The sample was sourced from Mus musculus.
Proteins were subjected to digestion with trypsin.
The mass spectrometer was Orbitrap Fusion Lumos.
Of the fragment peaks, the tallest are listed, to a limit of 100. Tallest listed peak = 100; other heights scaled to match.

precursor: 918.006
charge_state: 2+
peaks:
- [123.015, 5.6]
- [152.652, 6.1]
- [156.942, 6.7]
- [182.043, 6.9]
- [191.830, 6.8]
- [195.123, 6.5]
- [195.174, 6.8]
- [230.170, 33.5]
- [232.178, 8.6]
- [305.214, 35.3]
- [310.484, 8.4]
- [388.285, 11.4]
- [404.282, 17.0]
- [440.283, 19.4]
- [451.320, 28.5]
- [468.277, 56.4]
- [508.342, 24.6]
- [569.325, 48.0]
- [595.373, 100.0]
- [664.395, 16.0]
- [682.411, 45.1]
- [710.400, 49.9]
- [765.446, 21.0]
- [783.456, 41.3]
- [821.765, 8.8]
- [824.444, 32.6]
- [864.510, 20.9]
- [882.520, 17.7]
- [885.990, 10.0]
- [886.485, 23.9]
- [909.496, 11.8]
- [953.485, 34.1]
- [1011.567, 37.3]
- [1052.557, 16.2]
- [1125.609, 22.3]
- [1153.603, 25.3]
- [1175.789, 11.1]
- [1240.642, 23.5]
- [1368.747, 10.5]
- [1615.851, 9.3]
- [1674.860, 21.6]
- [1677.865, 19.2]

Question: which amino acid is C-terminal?
Lysine, symbol K.

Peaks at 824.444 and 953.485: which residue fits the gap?
For a gap of 129.041, the match is glutamate (E), with residue mass 129.043.

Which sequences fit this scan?
(tmtpro)-YTLTVENN(deam)SGK(tmtpro)
Estimated confidence: 0.99
Other contenders: none close

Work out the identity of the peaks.
595.37 = y(3) | 468.28 = b(1) | 710.40 = y(4) | 569.33 = b(2) | 682.41 = b(3) | 783.46 = b(4) | 1011.57 = b(6) | 305.21 = intact tag | 953.49 = y(6) | 824.44 = y(5) | 451.32 = y(1) | 1153.60 = y(8) | 508.34 = y(2) | 1240.64 = b(8) | 1125.61 = b(7) | 765.45 = b(4)-H2O | 864.51 = b(5)-H2O | 440.28 = a(1) | 882.52 = b(5) | 1052.56 = y(7) | 664.40 = b(3)-H2O | 909.50 = prec-NH3(2+)

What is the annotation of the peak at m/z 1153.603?
The annotation at m/z 1153.603 is y(8), which stands for the last 8 residues (TVENNSGK), charge 1+.

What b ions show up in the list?
b1, b2, b3, b4, b5, b6, b7 and b8.

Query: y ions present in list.
y1, y2, y3, y4, y5, y6, y7 and y8.